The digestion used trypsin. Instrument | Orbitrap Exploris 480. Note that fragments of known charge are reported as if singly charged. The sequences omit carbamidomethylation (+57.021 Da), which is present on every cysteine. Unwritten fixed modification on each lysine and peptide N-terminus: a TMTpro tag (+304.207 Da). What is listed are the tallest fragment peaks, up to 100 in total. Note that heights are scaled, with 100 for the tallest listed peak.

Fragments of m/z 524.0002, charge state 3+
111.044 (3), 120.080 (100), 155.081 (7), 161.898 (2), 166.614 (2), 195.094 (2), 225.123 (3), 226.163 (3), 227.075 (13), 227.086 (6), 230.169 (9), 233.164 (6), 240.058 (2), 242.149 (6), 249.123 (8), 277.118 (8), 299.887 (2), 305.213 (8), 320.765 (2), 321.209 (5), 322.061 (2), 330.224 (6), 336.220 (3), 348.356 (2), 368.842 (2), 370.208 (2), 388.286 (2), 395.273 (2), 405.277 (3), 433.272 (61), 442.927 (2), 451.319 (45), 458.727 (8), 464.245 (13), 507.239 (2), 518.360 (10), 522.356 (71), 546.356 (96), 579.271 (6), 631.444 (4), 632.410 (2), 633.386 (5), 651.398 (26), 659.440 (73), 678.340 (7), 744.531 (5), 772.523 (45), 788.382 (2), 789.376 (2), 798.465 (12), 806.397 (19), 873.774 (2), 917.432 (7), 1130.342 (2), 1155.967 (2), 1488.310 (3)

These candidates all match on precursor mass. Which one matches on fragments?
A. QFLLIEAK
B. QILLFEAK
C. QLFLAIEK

B
Match counts for b and y ions: 5 for A, 9 for B and 4 for C.

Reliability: 0.99
Ion assignments: Imm-F 120.080, b2 546.356, b3 659.440, y2 522.356, b1 433.272, y1 451.319, b4 772.523, y3 651.398, y4 798.465, a2 518.360, cleaved tag 305.213, int. FE-CO 249.123, int. FE 277.118, y3-H2O 633.386, a4 744.531, a3 631.444, a1 405.277, y1++ 226.163